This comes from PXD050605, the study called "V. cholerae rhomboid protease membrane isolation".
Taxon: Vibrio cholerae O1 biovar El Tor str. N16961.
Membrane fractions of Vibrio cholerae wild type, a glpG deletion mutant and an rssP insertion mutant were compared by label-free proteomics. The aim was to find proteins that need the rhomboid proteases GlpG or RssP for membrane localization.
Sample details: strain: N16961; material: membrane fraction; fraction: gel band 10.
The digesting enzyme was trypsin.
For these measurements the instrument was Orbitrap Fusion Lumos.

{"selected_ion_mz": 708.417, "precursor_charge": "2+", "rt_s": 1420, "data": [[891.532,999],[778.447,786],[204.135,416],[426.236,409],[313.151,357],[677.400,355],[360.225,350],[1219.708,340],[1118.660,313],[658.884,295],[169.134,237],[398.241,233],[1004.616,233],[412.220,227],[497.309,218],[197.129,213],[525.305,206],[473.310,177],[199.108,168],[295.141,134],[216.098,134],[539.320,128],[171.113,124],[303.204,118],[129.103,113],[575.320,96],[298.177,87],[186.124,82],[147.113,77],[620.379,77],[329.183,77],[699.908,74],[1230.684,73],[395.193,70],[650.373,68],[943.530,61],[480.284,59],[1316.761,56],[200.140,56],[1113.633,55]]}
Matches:
1) VPTNIITGFLGVGK - 99%
Formula: C66H110N16O18
Theoretical neutral mass: 1414.8184 Da
Cleavages seen: 13 of 13
Species: Vibrio cholerae
Observed mass: 1414.819 Da
Residues whose order the peaks leave open: none
Interpreted peaks: {"129.10": "y1-H2O", "147.11": "y1", "169.13": "a2", "171.11": "LG internal", "186.12": "y2-H2O", "197.13": "b2", "199.11": "PT internal", "204.14": "y2", "216.10": "TN internal", "295.14": "PTN-H2O internal", "298.18": "b3", "303.20": "y3", "313.15": "PTN internal", "329.18": "TNI internal", "360.23": "y4", "395.19": "b4-NH3", "412.22": "b4", "426.24": "PTNI internal", "473.31": "y5", "497.31": "a5", "525.31": "b5", "539.32": "PTNII internal", "620.38": "y6", "650.37": "y13-NH3++", "658.88": "y13++", "677.40": "y7", "699.91": "parent-NH3++", "778.45": "y8", "891.53": "y9", "943.53": "b9", "1004.62": "y10", "1113.63": "b11", "1118.66": "y11", "1219.71": "y12", "1316.76": "y13"}